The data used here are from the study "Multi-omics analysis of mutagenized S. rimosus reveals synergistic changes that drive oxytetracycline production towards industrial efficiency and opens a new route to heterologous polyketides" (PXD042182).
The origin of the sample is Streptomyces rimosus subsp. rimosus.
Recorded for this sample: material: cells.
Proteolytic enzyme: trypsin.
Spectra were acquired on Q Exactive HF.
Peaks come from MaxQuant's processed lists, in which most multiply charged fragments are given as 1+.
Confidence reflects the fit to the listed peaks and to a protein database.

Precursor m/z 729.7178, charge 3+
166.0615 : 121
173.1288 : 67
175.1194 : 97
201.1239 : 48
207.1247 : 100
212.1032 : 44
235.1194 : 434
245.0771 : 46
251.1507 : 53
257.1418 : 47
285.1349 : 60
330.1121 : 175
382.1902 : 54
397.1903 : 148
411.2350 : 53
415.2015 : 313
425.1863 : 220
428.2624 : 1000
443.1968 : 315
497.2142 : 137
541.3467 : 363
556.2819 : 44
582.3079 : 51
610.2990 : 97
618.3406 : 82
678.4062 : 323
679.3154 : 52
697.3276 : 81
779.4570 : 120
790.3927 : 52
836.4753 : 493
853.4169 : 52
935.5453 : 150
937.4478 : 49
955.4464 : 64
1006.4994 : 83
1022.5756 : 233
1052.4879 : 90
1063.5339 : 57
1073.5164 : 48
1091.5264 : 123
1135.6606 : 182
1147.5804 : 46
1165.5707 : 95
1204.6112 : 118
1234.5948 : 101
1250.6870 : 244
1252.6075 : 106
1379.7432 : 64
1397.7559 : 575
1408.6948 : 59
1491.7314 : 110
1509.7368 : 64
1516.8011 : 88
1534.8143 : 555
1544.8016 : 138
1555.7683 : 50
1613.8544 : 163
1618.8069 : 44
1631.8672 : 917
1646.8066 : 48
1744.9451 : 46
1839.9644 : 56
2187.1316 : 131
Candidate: [Gln->pyro-Glu]-QMSLLPHFDLSVGTHLPVGR
Match probability: 0.99
Close rivals: none
Elemental formula: C99H155N27O27S; Theoretical neutral mass: 2186.1306 Da; Precursor mass error: +0.4 ppm; Matched intensity: 86%; Backbone bonds with an ion: 15 of 19; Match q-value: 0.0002; Protein match: L-Lysine-8-amino-7-oxononanoate aminotransferase (bioK, A0ABY3ZE00); Observed mass: 2186.132 Da; Stretches of unproven order: Q1-S3, P17-G19
Fragment assignments: 175.12 y1 | 428.26 y4 | 541.35 y5 | 678.41 y6 | 779.46 y7 | 836.48 y8 | 935.55 y9 | 1022.58 y10 | 1135.66 y11 | 1250.69 y12 | 1397.76 y13 | 1534.81 y14 | 1631.87 y15 | 1744.95 y16 | 330.11 b3 | 443.20 b4 | 556.28 b5 | 790.39 b7 | 1052.49 b9 | 1165.57 b10 | 1252.61 b11 | 1408.69 b13 | 1509.74 b14 | 1646.81 b15 | 411.24 y4-NH3 | 1379.74 y13-H2O | 1516.80 y14-H2O | 1613.85 y15-H2O | 425.19 b4-H2O | 1234.59 b11-H2O | 1491.73 b14-H2O | 415.20 a4 | 1618.81 a15 | 2187.13 p | 173.13 SL-CO internal | 201.12 SL internal | 207.12 PH-CO internal | 235.12 PH internal | 251.15 HL internal | 257.14 HF-CO internal | 285.13 HF internal | 382.19 PHF internal | 497.21 PHFD internal | 610.30 PHFDL internal | 697.33 PHFDLS internal